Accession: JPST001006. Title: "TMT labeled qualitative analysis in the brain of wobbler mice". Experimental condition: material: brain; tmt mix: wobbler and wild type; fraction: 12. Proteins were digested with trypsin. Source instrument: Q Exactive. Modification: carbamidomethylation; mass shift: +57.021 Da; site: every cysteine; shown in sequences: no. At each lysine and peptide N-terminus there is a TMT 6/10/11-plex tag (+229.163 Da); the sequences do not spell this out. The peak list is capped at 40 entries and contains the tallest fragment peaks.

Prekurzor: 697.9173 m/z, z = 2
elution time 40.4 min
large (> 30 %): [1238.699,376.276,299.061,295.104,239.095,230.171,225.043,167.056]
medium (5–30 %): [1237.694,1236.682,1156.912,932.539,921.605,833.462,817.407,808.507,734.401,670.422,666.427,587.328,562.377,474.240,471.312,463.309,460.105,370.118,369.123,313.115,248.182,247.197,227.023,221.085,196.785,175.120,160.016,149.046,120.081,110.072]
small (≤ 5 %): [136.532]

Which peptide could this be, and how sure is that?
EDLFVVSK
Estimated confidence: 99%

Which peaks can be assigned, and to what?
120.081	F immonium
230.171	cleaved tag
376.276	y1
463.309	y2
474.240	b2
562.377	y3
587.328	b3
734.401	b4
808.507	y5
833.462	b5
921.605	y6
932.539	b6

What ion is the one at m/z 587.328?
Identity of m/z 587.328: b3 - the first 3 residues (EDL), charge 1+.

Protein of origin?
1,5-anhydro-D-fructose reductase (Akr1e2, Q9DCT1), residues 62 to 69.

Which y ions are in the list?
y1, y2, y3, y5 and y6.